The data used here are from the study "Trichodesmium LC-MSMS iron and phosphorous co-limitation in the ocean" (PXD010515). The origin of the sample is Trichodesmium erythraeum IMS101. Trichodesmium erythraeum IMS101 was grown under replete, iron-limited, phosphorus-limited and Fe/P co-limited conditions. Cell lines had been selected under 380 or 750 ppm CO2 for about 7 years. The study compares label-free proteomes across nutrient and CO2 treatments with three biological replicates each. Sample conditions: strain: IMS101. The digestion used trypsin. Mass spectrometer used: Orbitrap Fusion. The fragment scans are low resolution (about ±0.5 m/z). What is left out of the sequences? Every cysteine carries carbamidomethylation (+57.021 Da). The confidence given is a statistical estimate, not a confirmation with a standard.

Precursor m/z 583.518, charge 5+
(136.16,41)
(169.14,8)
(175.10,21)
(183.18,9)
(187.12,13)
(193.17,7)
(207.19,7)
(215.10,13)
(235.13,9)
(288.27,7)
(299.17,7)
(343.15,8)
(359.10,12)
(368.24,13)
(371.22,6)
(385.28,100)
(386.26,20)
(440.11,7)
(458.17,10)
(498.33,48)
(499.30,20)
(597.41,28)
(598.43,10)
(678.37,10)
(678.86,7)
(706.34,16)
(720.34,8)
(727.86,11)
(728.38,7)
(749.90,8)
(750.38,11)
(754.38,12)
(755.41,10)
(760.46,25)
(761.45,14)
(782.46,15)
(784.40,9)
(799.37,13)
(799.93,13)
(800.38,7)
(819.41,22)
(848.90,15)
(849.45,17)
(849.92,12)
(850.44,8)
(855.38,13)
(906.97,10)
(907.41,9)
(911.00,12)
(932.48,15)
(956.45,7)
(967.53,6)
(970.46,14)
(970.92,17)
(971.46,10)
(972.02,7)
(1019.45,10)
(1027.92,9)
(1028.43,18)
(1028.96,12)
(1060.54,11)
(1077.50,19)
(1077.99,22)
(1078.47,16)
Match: VDGGEVVSTHIIARPHENLEYVLPIR, 0.90
Chemical formula: C130H209N37O39; Explained intensity: 46%; Backbone bonds with an ion: 11 of 25; Source protein: Carboxysome shell protein CcmK (ccmK, Q10XY0); Position in protein: 67-92; Taxon: Trichodesmium erythraeum; Neutral mass: 2912.554 Da; Residues whose order the peaks leave open: V1-D2, G3-E5, V6-H10, I12-N18, L19-E20
Explained peaks:
(136.16,41) = Y immonium
(169.14,8) = none
(175.10,21) = y1
(183.18,9) = none
(187.12,13) = a2
(193.17,7) = y3^2
(207.19,7) = none
(215.10,13) = b2
(235.13,9) = none
(288.27,7) = y2
(299.17,7) = y5^2
(343.15,8) = none
(359.10,12) = none
(368.24,13) = y3-NH3
(371.22,6) = none
(385.28,100) = y3
(386.26,20) = y3+i
(440.11,7) = b5-H2O
(458.17,10) = b5
(498.33,48) = y4
(499.30,20) = y4+i
(597.41,28) = y5
(598.43,10) = y5+i
(678.37,10) = none
(678.86,7) = none
(706.34,16) = none
(720.34,8) = none
(727.86,11) = none
(728.38,7) = none
(749.90,8) = none
(750.38,11) = none
(754.38,12) = none
(755.41,10) = none
(760.46,25) = y6
(761.45,14) = y6+i
(782.46,15) = none
(784.40,9) = none
(799.37,13) = none
(799.93,13) = none
(800.38,7) = none
(819.41,22) = none
(848.90,15) = none
(849.45,17) = none
(849.92,12) = none
(850.44,8) = none
(855.38,13) = none
(906.97,10) = none
(907.41,9) = none
(911.00,12) = y15^2
(932.48,15) = none
(956.45,7) = b18^2
(967.53,6) = y16^2
(970.46,14) = none
(970.92,17) = none
(971.46,10) = none
(972.02,7) = none
(1019.45,10) = none
(1027.92,9) = none
(1028.43,18) = none
(1028.96,12) = none
(1060.54,11) = none
(1077.50,19) = none
(1077.99,22) = none
(1078.47,16) = none